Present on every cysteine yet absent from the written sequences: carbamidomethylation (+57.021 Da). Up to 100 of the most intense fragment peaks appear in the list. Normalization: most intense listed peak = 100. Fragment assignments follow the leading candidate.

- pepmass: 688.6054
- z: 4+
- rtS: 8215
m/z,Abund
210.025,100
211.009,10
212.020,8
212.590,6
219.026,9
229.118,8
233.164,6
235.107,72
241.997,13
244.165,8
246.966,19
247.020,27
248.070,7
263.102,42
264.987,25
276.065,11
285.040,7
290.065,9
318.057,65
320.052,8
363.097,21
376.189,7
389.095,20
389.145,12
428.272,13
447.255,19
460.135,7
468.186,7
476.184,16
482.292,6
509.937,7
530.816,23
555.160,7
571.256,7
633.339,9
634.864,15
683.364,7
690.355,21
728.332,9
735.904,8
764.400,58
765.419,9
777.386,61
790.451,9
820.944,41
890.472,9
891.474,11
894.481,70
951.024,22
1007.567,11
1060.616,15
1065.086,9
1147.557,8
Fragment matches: 428.272 -> y3+ +RPR, 482.292 -> y8++, 1060.616 -> y9+ +P, 530.816 -> y9++, 634.864 -> y11++ +AH, 735.904 -> y13++ +SD, 764.400 -> y14++ +G, 509.937 -> y14+++, 820.944 -> y15++ +L, 894.481 -> y16++ +F, 951.024 -> y17++ +I, 1007.567 -> y18++ +L, 1065.086 -> y19++ +D, 263.102 -> b2+ +DF, 376.189 -> b3+ +L, 683.364 -> y12-H2O++, 235.107 -> a2+, 229.118 -> int. DL, 248.070 -> int. SC, 276.065 -> int. CD, 363.097 -> int. SCD, 476.184 -> int. LSCD
Candidate: DFLSCDLIFLGSDAHPPLLPDRPR
Chance of being right: 99%
Modified residues: only the fixed ones
Chemical formula: C124H191N33O36S
Calculated mass: 2750.3850 Da
Explained intensity: 48%
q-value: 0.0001
Protein match: Gap junction beta-5 protein (Gjb5, Q02739)
Species: Mus musculus
Order taken from the database: D1-F2, S4-C5, S12-D13, A14-H15, P17-D21, R22-R24

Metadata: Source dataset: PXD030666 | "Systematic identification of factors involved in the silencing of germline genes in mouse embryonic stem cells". Sample species: Mus musculus. Conditions of this sample: material: embryonic stem cells; genotype: Usp7 knockout; treatment: anti-USP7 immunoprecipitation; extract: USP7 immunoprecipitate. Protein cleavage by trypsin. The peptides were measured on Q Exactive Plus.